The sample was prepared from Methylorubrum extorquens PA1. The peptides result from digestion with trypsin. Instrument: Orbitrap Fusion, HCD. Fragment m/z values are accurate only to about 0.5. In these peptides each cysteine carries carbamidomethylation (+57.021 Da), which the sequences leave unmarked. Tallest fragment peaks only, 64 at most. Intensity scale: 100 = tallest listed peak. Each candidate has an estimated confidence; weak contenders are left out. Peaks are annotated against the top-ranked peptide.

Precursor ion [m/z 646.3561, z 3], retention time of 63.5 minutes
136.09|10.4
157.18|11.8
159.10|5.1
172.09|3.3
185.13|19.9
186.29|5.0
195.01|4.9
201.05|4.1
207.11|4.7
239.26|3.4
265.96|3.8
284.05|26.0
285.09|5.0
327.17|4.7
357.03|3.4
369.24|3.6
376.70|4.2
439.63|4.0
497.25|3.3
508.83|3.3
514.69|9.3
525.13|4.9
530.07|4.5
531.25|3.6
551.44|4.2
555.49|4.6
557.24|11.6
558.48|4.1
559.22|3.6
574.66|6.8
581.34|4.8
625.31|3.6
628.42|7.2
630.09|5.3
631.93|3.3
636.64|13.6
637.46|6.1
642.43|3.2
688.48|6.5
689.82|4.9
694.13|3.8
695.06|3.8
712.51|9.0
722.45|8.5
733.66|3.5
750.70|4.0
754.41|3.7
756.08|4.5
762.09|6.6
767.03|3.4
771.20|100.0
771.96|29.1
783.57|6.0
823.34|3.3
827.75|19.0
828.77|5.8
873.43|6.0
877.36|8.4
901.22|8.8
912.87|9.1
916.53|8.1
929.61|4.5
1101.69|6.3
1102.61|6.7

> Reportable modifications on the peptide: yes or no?
The answer is no.

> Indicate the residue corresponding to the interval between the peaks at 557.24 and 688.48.
The residue matching the gap of 131.24 is methionine (M), residue mass 131.04.

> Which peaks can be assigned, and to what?
y5 = 557.24 | y6 +M = 688.48 | y8 +EV = 916.53 | y10 +GK = 1101.69 | y12++ +GI = 636.64 | y13++ +D = 694.13 | y14++ +G = 722.45 | y15++ +P = 771.20 | y16++ +I = 827.75 | y17++ +V = 877.36 | y18++ +A = 912.87 | b2 +IA = 185.13 | b3 +V = 284.05 | a2 or y1-H2O = 157.18 | y15+++ or y9-NH3++ = 514.69

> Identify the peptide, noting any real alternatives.
IAVIPGDGIGKEVMPEGVR
Assignment confidence: 0.99

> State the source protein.
D-malate dehydrogenase [decarboxylating] (KEC54_26805, A0AAX3WIT8), residues 10 to 28; the same sequence is also encoded elsewhere (other genes: 2).

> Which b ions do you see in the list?
b2 and b3.

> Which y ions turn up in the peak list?
y5, y6, y8, y10, y12, y13, y14, y15, y16, y17 and y18.